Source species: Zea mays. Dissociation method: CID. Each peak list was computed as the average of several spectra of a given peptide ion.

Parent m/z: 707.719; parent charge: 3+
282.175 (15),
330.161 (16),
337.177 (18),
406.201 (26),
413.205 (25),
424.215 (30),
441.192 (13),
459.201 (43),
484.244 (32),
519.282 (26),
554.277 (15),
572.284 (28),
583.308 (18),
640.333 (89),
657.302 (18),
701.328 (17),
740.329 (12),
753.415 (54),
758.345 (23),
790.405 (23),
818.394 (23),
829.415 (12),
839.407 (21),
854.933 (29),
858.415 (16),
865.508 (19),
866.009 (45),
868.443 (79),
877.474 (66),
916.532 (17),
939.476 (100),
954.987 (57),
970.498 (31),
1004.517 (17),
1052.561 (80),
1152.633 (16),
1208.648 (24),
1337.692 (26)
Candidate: IVSIEEIEGVLADIGVAHEK (confident, 99%)
Elemental formula: C94H157N23O32
Bond coverage: 15 of 19
Stretches of unproven order: S3-I4, E6-I7, H18-K20
Interpreted peaks: 282.175 [b3-H2O], 330.161 [SIE internal], 413.205 [y3], 459.201 [SIEE internal], 484.244 [y4], 583.308 [y5], 640.333 [y6], 753.415 [y7], 790.405 [y15++], 854.933 [y16++], 868.443 [y8], 939.476 [y9], 954.987 [y18++], 970.498 [b9], 1004.517 [y19++], 1052.561 [y10], 1208.648 [y12], 1337.692 [y13]